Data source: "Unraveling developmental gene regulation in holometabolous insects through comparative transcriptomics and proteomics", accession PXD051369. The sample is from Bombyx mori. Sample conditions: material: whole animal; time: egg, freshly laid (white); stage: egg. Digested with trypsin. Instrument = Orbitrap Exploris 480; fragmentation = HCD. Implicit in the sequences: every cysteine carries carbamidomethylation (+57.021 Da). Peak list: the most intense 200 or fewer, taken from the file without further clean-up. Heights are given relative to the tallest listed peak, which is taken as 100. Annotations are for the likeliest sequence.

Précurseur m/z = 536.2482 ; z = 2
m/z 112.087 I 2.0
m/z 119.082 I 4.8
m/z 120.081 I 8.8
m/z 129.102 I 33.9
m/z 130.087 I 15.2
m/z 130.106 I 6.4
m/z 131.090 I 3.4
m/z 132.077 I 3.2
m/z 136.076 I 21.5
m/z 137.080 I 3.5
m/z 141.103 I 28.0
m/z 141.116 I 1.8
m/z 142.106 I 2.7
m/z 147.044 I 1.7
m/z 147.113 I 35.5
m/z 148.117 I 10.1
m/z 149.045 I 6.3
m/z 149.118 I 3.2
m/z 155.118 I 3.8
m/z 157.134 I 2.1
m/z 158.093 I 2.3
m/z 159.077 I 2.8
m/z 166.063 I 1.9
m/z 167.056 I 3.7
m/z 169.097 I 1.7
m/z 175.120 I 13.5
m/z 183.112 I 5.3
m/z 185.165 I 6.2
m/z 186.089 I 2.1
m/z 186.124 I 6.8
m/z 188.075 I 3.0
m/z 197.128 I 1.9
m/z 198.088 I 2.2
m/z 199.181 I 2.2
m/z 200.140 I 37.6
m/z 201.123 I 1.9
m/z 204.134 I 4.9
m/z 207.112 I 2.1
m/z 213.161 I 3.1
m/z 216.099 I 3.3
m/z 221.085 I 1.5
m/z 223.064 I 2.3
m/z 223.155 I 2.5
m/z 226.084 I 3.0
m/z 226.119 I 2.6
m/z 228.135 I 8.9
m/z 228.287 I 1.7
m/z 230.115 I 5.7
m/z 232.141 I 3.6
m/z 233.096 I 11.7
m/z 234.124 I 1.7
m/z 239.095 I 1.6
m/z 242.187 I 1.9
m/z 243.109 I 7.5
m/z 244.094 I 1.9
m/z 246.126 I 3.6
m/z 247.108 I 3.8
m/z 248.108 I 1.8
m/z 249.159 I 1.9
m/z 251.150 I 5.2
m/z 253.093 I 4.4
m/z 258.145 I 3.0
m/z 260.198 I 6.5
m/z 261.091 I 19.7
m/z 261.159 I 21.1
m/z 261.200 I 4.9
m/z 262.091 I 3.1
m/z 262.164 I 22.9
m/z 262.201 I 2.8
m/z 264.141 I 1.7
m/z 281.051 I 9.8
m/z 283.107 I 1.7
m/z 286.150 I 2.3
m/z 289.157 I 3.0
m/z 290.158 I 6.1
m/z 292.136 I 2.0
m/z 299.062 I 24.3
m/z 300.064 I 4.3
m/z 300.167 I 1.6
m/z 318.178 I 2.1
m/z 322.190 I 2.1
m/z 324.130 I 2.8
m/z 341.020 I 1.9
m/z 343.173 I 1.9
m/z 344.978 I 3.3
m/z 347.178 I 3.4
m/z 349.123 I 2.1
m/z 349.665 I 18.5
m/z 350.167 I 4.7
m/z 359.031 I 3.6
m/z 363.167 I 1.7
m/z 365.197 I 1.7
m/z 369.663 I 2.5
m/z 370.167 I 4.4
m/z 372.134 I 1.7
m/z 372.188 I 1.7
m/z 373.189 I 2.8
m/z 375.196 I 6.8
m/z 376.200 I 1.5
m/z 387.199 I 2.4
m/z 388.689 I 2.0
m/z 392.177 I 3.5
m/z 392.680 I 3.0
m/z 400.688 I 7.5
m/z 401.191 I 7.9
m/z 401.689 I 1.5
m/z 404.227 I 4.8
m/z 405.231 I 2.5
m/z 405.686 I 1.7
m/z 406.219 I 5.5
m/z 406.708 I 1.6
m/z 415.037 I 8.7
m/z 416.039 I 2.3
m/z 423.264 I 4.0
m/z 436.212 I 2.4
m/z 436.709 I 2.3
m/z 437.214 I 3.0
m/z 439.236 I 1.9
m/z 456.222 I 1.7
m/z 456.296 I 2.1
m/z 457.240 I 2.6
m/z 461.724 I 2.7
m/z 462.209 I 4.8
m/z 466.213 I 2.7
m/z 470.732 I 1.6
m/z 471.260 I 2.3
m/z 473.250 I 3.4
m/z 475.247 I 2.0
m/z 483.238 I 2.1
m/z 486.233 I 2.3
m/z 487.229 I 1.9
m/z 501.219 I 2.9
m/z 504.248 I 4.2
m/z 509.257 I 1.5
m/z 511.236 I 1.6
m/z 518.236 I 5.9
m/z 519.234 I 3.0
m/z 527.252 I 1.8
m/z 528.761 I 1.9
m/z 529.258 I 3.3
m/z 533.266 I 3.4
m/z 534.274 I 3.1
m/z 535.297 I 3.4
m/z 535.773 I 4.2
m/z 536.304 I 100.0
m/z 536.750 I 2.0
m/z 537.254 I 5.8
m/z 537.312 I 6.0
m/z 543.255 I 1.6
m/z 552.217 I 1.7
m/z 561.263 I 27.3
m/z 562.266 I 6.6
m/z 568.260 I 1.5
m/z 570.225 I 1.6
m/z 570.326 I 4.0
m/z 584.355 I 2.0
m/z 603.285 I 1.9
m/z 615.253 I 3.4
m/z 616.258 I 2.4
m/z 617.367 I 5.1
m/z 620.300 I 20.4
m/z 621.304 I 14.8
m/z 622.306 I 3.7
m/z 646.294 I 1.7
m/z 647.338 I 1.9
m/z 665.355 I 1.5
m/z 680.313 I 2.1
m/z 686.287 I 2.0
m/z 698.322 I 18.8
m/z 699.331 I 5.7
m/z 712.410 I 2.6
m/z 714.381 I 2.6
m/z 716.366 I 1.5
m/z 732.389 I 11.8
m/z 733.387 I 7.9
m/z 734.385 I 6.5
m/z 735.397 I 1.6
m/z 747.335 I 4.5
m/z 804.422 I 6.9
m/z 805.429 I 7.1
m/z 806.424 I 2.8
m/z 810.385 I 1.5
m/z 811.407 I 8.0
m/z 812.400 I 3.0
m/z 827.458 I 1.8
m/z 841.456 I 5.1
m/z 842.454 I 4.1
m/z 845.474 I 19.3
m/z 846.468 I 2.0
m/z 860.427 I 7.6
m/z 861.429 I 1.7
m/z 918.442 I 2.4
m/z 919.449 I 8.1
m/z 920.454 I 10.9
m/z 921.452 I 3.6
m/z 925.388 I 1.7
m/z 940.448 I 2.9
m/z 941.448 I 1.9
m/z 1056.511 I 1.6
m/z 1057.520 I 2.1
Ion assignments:
- 147.113: y1
- 129.102: y1-H2O
- 561.263: y7
- 261.159: y3
- 261.091: b2
- 698.322: y8
- 349.665: y8^2
- 130.087: y1-NH3
- 233.096: a2
- 148.117: y1 M+1
- 811.407: y9
- 186.124: y2-H2O
- 375.196: y5
- 562.266: y7 M+1
- 130.106: y1-H2O M+1
- 699.331: y8 M+1
- 204.134: y2
- 350.167: y8^2 M+1
- 131.090: y1-NH3 M+1
- 149.118: y1 M+2
- 437.214: internal ELHG
- 226.084: internal GEG-H2O
- 940.448: y10
- 324.130: internal HGE
- 461.724: y10-H2O^2
- 486.233: y6-H2O
- 483.238: a4
- 318.178: y4
- 680.313: y8-H2O
- 244.094: internal GEG
- 941.448: y10 M+1
- 925.388: b10
- 511.236: b4
- 470.732: y10^2
- 543.255: y7-H2O
- 300.167: y4-H2O
- 376.200: y5 M+1
- 568.260: b5
Putative peptide: MELHGEGGGGK
Est. probability: 0.99
Elemental formula: C43H70N14O16S
Calculated monoisotopic mass: 1070.4815 Da
Cleavages seen: 10 of 10
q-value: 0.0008
Precursor neutral mass: 1070.482 Da
Cleavage: one end was not made by the enzyme
Order not fixed by the main ion series: none